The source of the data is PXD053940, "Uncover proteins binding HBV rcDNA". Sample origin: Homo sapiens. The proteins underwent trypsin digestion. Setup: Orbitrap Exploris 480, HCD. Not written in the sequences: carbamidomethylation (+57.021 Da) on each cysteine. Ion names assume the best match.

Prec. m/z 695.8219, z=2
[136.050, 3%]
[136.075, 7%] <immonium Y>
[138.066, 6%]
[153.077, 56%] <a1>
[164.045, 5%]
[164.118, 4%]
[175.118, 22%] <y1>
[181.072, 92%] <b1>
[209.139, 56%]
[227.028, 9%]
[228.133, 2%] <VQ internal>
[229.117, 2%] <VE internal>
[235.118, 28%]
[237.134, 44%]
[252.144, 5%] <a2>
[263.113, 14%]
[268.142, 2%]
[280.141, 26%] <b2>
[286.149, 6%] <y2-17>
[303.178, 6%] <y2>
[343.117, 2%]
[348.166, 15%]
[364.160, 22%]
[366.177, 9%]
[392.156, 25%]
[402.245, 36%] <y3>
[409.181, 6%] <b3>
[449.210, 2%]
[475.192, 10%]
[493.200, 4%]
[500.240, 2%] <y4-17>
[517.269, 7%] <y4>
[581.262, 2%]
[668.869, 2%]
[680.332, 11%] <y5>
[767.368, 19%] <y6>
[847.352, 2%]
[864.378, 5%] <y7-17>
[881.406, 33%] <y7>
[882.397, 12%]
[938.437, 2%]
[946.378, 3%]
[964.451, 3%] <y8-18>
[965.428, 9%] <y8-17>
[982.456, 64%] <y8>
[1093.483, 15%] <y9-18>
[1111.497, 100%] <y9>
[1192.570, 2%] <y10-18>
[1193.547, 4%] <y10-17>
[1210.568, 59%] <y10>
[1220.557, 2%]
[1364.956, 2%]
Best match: (+43.01)-HVETNSYDVQR
Match probability: 85%
Mods: carbamylation on the N-terminus; Formula: C57H87N19O22; Backbone bonds with an ion: 10 of 10; Protein match: Villin-1 (VIL1, P09327); Order not shown by the fragments: none